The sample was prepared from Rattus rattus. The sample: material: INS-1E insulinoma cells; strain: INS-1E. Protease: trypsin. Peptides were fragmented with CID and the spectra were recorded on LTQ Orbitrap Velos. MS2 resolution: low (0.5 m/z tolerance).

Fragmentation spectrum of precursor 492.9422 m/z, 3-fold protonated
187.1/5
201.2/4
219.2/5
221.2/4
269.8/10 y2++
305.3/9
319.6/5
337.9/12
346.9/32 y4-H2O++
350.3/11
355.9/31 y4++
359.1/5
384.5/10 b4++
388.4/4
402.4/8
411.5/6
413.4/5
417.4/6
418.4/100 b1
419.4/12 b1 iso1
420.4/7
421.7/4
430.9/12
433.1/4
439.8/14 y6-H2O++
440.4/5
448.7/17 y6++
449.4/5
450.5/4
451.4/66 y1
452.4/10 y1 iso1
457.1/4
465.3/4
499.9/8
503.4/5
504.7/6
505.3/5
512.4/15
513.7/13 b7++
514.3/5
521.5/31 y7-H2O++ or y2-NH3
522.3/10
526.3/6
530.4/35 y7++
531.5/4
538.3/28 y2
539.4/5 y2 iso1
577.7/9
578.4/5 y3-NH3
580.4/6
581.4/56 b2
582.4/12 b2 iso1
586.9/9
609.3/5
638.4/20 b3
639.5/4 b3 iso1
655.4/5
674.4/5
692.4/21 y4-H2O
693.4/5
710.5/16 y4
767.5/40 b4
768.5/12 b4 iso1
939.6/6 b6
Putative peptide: [iTRAQ8plex]-IYGEN[Deamidated]GSK[iTRAQ8plex]
ID confidence: 95%
Theoretical neutral mass: 1475.8081 Da | Error: -2.3 ppm | Matched intensity: 71% | Cleavages seen: 6 of 7 | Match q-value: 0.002 | Residues whose order the peaks leave open: N5-G6